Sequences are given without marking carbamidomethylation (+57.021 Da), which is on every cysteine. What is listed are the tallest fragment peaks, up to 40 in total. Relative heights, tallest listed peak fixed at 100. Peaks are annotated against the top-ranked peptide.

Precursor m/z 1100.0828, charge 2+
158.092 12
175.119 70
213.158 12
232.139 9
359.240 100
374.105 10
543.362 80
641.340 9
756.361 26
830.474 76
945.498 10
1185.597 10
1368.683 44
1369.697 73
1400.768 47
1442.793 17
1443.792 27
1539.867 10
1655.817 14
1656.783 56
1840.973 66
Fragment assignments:
175.119 → y1
232.139 → y2
543.362 → y5
830.474 → y8
945.498 → y9
1442.793 → y13
641.340 → b6
756.361 → b7
1368.683 → b12
1655.817 → b15
158.092 → y1-NH3
213.158 → internal-VI
1369.697 → b12 M+1
1443.792 → y13 M+1
Interpretation: AGEVQRDWVVIDATDVVLGR as its M+1 isotope - 0.90
Chemical formula: C96H156N28O31
Bonds covered: 7 of 19
Precursor neutral mass: 2198.151 Da (M+1 peak)

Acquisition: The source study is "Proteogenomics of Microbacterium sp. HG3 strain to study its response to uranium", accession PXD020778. This one is from Microbacterium sp. The sample: strain: HG3. The enzyme used for digestion was trypsin. The instrument used was Q Exactive HF.